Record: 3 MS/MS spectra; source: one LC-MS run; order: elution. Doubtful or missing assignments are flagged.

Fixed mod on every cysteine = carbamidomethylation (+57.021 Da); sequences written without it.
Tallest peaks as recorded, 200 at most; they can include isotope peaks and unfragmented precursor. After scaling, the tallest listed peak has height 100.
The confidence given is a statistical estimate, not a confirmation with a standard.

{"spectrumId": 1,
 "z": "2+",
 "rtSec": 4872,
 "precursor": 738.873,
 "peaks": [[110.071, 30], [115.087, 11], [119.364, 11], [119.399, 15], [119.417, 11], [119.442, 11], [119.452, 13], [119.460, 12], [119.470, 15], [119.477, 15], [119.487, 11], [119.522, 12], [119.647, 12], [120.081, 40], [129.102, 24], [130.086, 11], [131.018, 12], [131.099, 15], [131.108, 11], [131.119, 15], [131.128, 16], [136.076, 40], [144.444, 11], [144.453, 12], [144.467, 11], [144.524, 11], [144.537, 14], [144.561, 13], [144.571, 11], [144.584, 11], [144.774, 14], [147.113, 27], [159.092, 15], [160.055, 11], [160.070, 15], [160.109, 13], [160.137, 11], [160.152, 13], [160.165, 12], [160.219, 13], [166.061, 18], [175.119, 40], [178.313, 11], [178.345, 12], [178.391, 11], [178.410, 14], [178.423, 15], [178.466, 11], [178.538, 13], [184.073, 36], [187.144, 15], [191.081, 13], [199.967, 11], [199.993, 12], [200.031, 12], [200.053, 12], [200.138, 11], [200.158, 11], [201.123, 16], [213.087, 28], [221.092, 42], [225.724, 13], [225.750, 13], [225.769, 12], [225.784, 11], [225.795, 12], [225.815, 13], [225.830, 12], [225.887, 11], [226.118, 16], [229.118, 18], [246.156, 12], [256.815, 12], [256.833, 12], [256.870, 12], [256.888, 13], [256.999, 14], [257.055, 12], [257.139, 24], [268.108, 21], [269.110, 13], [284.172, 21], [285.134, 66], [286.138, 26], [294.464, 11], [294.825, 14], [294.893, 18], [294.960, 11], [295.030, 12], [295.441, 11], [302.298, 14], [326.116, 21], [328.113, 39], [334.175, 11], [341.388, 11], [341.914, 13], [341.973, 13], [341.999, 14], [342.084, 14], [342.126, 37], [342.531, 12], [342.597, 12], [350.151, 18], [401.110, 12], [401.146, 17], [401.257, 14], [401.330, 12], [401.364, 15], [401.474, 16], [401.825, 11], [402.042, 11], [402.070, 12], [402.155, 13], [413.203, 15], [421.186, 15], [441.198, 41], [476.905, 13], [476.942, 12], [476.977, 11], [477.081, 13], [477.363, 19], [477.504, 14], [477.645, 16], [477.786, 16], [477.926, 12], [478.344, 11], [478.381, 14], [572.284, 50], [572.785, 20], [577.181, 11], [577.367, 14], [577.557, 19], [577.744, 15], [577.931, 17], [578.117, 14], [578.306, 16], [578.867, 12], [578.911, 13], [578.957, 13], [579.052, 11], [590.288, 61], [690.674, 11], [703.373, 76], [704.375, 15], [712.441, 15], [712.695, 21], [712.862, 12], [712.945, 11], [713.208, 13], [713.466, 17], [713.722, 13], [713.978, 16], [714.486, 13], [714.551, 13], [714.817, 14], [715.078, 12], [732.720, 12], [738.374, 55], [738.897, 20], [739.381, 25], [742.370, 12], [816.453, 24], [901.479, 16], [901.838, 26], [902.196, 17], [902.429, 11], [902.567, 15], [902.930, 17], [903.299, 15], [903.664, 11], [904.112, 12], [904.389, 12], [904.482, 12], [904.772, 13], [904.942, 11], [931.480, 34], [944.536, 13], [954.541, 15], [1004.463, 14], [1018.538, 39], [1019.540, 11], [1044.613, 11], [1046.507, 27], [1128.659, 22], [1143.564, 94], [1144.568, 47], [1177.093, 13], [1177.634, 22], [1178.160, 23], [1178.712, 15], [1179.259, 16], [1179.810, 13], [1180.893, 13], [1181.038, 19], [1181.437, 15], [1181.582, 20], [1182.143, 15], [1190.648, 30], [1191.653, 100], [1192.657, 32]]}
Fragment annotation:
* 175.12 = y1
* 590.29 = y5
* 703.37 = y6
* 816.45 = y7
* 931.48 = y8
* 1046.51 = y9
* 1143.56 = y10
* 572.28 = y10^2+
* 221.09 = b2
* 334.18 = b3
* 328.11 = int PDD
* 441.20 = int LPDD
* 136.08 = Y immonium
* 572.79 = y10^2+ isotope
* 704.38 = y6 isotope
* 1144.57 = y10 isotope
Top hit: YGLPDDIIAQTDR
Confidence: 98%
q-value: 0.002; From protein: Fatty acid synthase subunit alpha (A0A0F7SEZ3); Position in protein: 1369-1381; Order not shown by the fragments: Y1-G2, A9-D12

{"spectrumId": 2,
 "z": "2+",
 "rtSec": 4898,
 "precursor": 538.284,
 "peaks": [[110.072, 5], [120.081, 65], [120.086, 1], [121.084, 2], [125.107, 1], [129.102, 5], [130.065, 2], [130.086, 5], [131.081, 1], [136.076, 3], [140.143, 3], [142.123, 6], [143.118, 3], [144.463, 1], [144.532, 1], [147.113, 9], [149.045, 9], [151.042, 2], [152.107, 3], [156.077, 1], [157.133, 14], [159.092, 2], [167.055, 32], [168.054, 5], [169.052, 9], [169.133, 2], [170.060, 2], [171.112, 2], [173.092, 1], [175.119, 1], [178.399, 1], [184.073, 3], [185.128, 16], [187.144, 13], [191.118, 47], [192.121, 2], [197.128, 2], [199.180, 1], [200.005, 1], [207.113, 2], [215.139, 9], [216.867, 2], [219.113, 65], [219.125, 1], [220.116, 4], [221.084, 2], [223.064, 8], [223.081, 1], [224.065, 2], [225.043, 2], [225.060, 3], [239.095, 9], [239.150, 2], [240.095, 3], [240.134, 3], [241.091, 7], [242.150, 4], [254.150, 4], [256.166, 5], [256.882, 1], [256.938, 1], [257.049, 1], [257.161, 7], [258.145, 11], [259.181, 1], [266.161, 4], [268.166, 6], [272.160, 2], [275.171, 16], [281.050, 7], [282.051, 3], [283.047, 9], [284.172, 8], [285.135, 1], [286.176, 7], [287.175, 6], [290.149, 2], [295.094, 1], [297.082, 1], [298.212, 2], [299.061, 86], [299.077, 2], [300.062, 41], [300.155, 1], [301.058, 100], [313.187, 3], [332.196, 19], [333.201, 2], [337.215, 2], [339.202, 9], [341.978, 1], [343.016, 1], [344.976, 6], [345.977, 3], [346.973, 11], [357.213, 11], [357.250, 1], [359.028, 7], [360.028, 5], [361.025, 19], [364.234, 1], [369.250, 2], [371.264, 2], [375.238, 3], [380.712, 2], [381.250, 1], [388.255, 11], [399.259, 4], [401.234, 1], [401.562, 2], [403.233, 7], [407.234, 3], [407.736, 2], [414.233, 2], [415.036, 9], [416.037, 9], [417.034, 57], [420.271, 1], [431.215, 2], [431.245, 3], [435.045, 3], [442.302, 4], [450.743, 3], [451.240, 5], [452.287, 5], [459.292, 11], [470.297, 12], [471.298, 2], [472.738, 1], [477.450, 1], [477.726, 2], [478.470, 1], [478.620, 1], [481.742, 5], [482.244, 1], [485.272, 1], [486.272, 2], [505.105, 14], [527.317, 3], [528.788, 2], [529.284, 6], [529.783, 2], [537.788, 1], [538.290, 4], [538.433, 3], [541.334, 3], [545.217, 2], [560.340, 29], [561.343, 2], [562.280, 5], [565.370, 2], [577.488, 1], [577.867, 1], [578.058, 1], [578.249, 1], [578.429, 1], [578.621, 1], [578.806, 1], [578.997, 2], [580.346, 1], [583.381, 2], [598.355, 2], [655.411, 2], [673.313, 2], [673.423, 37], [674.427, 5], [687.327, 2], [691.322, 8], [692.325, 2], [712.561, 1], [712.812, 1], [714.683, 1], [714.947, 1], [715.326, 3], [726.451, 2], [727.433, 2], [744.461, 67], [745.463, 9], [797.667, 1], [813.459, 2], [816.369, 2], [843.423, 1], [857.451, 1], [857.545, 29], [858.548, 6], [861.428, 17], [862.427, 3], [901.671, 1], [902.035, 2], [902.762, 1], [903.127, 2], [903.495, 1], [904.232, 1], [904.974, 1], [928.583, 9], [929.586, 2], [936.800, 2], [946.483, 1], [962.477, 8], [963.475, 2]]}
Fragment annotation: -
Top hit: no reliable match
Several fragments fit a peptide of similar m/z: FAIALTAIQK (2+), giving y1 147.11, b2 219.11, y2 275.17, b3 332.20, y3 388.26, b4 403.23, y4 459.29, y5 560.34, y6 673.42, y7 744.46, y8 857.55, y9 928.58

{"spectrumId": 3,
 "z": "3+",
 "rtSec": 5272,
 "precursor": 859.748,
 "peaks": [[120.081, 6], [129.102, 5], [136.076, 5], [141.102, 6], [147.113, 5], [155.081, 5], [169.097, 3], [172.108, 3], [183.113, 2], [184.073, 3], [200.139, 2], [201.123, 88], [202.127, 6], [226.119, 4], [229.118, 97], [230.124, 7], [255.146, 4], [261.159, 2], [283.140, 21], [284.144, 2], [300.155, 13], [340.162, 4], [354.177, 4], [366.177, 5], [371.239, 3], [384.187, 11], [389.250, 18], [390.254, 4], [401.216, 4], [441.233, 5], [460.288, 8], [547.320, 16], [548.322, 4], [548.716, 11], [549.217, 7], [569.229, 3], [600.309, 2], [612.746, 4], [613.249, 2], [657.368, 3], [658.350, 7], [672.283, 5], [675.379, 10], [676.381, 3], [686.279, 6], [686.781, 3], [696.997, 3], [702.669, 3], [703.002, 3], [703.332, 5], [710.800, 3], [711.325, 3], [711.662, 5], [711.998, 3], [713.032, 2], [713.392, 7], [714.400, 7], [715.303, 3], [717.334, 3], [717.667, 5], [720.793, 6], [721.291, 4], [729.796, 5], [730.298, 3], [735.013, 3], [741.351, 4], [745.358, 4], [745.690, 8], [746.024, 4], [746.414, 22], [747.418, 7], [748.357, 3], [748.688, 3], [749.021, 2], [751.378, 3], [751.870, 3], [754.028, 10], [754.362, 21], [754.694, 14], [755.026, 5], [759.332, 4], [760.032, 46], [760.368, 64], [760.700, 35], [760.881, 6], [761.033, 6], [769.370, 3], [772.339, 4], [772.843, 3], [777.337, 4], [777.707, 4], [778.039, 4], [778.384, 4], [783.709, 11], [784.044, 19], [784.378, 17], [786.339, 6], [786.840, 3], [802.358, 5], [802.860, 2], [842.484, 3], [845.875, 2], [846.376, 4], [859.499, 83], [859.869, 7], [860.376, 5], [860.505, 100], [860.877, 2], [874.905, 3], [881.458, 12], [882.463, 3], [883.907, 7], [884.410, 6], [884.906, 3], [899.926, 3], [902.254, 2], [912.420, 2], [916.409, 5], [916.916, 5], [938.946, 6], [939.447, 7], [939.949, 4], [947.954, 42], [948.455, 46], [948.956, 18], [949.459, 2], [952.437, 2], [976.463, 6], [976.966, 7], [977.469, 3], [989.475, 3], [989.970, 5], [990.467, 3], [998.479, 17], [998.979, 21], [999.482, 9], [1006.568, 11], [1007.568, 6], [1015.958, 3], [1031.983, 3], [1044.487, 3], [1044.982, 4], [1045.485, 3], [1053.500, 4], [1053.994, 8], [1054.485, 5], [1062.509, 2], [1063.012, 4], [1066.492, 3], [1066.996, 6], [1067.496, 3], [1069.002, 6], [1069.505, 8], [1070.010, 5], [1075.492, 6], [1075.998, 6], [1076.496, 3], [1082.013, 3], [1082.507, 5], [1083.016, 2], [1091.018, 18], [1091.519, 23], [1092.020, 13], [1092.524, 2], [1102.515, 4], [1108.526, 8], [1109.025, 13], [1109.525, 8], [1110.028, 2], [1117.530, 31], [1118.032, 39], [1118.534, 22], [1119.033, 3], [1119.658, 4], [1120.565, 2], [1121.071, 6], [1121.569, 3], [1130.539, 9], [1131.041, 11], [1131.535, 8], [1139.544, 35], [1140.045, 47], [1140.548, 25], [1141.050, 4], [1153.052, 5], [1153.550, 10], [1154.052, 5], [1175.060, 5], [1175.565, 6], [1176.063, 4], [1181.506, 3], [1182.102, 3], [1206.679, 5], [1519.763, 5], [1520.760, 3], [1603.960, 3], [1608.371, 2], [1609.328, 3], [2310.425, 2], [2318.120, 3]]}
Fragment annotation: -
Top hit: no reliable match

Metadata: The analysed material came from Phaffia rhodozyma. The sample: strain: CBS 6938; material: cells; time: 12 h culture; extract: K-ε-GG ubiquitin remnant peptide enrichment. The enzyme used for digestion was trypsin. Tandem mass spectra were obtained on Q Exactive HF-X by means of HCD fragmentation.